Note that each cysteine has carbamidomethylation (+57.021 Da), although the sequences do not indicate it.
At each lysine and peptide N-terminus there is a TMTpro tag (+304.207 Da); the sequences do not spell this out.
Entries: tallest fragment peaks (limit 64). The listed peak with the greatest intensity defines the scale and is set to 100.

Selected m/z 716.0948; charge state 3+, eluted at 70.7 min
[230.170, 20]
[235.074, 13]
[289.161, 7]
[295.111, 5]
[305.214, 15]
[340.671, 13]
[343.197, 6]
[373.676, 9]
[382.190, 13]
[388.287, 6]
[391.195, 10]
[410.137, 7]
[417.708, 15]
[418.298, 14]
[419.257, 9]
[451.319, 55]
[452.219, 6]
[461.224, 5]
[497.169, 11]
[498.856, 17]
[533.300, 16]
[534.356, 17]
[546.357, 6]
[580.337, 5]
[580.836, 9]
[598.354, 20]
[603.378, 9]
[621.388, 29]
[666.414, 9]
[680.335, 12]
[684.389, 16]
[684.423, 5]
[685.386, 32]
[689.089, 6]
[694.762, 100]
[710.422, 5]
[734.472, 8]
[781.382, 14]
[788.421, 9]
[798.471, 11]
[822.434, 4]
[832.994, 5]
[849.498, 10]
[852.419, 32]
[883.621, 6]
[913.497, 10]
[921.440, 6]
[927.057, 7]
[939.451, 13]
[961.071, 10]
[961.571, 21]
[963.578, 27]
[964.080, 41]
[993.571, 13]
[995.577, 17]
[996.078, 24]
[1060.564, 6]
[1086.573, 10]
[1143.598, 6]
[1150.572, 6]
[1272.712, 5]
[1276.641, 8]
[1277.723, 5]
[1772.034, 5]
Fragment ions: 305.214 is whole tag, 418.298 is b1, 451.319 is y1, 498.856 is y3^2+, 546.357 is b2, 694.762 is prec-64^3+, 710.422 is prec-17^3+, 822.434 is b4, 883.621 is y2, 1086.573 is b7-64, 1150.572 is b7
Plausible peptides:
  LQM[Oxidation]EVNDIKK (90%)
Modifications: oxidation on M3
Error: -1.1 ppm
Explained intensity: 27%
Bond coverage: 6 of 9
Protein match: SH3 domain-containing kinase-binding protein 1 (SH3KBP1, Q96B97)
Order not fixed by the main ion series: M3-E4, V5-D7

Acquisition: The sample derives from Homo sapiens. The peptides come from proteins digested with trypsin. How were the spectra acquired? On Orbitrap Fusion Lumos, using HCD.